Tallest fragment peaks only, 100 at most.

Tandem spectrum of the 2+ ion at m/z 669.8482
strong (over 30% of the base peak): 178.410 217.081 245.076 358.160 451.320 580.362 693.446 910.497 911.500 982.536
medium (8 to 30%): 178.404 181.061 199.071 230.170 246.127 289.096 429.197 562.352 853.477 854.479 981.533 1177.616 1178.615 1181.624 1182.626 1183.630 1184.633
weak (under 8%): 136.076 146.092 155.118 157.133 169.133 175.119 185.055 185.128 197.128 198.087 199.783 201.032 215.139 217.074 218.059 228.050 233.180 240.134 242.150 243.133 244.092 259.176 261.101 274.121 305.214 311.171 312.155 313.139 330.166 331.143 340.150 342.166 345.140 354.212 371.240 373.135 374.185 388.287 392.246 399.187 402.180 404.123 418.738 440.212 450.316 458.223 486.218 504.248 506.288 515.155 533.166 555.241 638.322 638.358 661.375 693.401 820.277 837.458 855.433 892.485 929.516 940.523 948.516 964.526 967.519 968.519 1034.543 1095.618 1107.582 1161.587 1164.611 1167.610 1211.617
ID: DEIAGC(+57.02)IEK(+304.21)
Estimated confidence: very strong, 99%
Modifications: carbamidomethylation on C6 and a TMTpro tag on K9
Molecular formula: C50[13C]7H96N12[15N]2O20S
Calculated mass: 1337.6822 Da
Intensity explained: 55%
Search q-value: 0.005
Protein's organism: Homo sapiens
Neutral mass: 1337.682 Da
Order not shown by the fragments: D1-E2
Interpreted peaks:
mz,ion
157.133,internal IA-28
185.128,internal IA
215.139,internal EI-28
217.081,a2
218.059,internal GC(+57.02)
242.150,internal IAG
243.133,internal EI
245.076,b2
246.127,internal C(+57.02)I-28
274.121,internal C(+57.02)I
289.096,internal AGC(+57.02)
305.214,tag ion
330.166,a3
331.143,internal GC(+57.02)I
340.150,b3-18
358.160,b3
402.180,internal IAGC(+57.02)
429.197,b4
451.320,y1
458.223,a5
486.218,b5
562.352,y2-18
580.362,y2
693.446,y3
853.477,y4
892.485,y5-18
910.497,y5
981.533,y6

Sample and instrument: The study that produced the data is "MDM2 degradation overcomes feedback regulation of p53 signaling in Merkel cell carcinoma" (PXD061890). Sample organism: Homo sapiens. The proteins underwent trypsin digestion. The instrument was Orbitrap Fusion Lumos, and the fragmentation method was HCD.